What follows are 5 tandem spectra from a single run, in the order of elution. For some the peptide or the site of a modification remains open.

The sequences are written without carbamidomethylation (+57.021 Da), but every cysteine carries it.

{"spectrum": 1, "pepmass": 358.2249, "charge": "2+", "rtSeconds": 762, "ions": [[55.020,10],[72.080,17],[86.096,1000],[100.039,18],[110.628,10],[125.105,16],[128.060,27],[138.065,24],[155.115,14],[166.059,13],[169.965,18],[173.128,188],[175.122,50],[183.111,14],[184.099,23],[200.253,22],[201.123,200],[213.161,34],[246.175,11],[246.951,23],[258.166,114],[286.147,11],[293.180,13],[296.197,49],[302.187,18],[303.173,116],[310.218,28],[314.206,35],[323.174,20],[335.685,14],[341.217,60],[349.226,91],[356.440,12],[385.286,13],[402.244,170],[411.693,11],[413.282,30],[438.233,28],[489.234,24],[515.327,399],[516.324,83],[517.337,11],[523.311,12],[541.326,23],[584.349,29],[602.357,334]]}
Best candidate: ISLGGLR (prob. 0.20); or LSLGIGR (prob. 0.15); or ISLLGGR (prob. 0.10)
More than one sequence is compatible with the scan.
Matched peaks for the first candidate:
86.096 imm L/I
173.128 a2
175.122 y1
183.111 b2-H2O
201.123 b2
258.166 y5++
296.197 b3-H2O
314.206 b3
341.217 LGGL internal
349.226 parent-H2O++
402.244 y4
515.327 y5
541.326 b6
584.349 y6-H2O
602.357 y6

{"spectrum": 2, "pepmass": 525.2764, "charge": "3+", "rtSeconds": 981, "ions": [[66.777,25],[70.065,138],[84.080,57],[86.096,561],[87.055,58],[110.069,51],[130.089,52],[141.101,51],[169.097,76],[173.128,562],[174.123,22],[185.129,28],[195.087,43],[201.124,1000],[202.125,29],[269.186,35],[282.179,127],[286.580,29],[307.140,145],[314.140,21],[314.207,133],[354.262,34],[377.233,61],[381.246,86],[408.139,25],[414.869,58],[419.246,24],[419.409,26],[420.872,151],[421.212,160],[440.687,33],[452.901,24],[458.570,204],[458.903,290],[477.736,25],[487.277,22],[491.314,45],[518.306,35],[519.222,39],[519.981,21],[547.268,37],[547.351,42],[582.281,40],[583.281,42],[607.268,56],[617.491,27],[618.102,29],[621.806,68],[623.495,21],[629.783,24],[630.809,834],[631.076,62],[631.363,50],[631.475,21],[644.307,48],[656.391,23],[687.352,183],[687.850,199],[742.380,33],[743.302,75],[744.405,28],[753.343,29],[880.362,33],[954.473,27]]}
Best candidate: SIIPAIVHHSPDCK (prob. 0.99)
Protein's organism: Equus caballus
Matched peaks:
70.065 imm P
84.080 imm K-NH3
86.096 imm L/I
110.069 imm H
141.101 PA-CO internal
169.097 PA internal
173.128 a2
185.129 AI internal
201.124 b2
202.125 b2 13C
282.179 IPA internal
307.140 y2
314.207 b3
381.246 PAIV internal
420.872 y11+++
440.687 y7++
458.570 y12+++
458.903 y12+++ 13C
487.277 IVHH internal
518.306 PAIVH internal
519.222 y4
582.281 y10++
621.806 y11-H2O++
630.809 y11++
687.352 y12++
687.850 y12++ 13C
743.302 y6
880.362 y7

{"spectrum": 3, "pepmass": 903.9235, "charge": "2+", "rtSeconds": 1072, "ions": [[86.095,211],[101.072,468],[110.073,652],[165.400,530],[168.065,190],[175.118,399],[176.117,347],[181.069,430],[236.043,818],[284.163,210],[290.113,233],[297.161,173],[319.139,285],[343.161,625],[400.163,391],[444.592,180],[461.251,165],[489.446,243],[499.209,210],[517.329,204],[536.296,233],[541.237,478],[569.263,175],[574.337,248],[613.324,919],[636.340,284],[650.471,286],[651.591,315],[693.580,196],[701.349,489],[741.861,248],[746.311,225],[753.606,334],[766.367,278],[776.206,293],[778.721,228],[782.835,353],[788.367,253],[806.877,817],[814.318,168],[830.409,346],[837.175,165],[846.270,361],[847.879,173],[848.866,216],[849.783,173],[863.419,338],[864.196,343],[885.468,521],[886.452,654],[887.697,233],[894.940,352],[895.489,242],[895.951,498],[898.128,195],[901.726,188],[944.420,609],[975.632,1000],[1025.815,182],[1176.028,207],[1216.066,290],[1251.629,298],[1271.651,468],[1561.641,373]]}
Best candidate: unassigned

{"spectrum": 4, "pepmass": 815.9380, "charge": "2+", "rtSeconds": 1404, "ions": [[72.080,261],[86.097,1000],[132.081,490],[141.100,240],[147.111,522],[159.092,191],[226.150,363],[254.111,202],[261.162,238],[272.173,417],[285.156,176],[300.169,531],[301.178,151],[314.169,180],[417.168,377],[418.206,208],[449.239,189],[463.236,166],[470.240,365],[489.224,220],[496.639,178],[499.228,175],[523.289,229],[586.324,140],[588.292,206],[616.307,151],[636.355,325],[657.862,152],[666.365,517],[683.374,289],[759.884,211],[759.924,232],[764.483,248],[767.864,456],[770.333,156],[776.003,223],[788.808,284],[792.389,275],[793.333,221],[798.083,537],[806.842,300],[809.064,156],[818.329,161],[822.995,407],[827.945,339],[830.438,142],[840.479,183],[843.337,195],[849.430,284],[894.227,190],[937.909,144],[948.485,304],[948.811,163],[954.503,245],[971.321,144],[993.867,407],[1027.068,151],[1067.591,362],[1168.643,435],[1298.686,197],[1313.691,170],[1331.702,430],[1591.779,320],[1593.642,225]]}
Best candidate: LWYTLDRPPVGWK (prob. 0.99)
Protein's organism: Equus caballus
Matched peaks:
72.080 imm V
86.097 imm L/I
147.111 y1
159.092 imm W
272.173 a2
300.169 b2
463.236 b3
586.324 y5
666.365 y11++
683.374 y6
792.389 b6
948.485 b7
954.503 y8
1067.591 y9
1168.643 y10
1298.686 b11
1313.691 y11-H2O
1331.702 y11

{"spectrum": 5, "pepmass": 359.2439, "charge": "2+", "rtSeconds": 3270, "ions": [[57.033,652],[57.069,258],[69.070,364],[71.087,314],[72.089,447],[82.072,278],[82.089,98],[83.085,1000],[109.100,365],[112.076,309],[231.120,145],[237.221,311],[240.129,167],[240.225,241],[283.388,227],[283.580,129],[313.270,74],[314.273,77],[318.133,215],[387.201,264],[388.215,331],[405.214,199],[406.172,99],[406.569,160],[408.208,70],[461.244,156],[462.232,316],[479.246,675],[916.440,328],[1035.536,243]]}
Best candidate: no peptide assigned

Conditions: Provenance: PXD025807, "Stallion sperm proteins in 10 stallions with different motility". Material from Equus caballus was analysed. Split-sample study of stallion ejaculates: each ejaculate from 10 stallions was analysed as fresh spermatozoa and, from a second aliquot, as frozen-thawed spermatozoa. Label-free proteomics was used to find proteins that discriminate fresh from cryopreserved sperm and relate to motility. Experimental condition: material: spermatozoa; method: reversed-phase UHPLC, positive ESI, Q-TOF, auto MS/MS, label-free. Digestion protease: trypsin. The fragments were produced by CID.